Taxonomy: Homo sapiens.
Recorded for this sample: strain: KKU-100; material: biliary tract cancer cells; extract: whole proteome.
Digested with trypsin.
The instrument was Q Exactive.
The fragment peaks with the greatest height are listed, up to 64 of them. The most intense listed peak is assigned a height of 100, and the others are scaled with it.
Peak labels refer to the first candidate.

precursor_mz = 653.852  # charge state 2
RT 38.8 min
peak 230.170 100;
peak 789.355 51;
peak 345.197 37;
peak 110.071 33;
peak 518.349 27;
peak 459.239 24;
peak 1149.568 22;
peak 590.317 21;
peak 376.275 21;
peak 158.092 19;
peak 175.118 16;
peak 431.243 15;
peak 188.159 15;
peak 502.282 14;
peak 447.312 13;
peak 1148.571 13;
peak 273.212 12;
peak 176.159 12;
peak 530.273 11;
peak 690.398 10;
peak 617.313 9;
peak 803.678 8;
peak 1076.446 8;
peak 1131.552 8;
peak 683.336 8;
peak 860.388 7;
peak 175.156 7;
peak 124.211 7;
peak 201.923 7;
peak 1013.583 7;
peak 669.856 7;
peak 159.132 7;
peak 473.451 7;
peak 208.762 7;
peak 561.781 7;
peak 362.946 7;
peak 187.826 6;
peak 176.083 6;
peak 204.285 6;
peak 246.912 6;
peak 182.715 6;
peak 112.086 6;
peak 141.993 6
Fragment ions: 230.170: cleaved tag, 345.197: b(1), 376.275: y(1), 431.243: a(2), 447.312: y(2), 459.239: b(2), 502.282: a(3), 518.349: y(3), 530.273: b(3), 617.313: b(4), 690.398: y(5), 789.355: b(6), 860.388: b(7)
What it could be: {"[+229.1629]-DNASGDAAK[+229.1629]": "99%"}
Elemental formula: C48[13C]8H93N13[15N]2O20 | Explained intensity: 53% | Bonds covered: 7 of 8 | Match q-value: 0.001 | Protein: Egl nine homolog 1 (EGLN1, Q9GZT9) | Protein's organism: Homo sapiens | Neutral mass: 1305.689 Da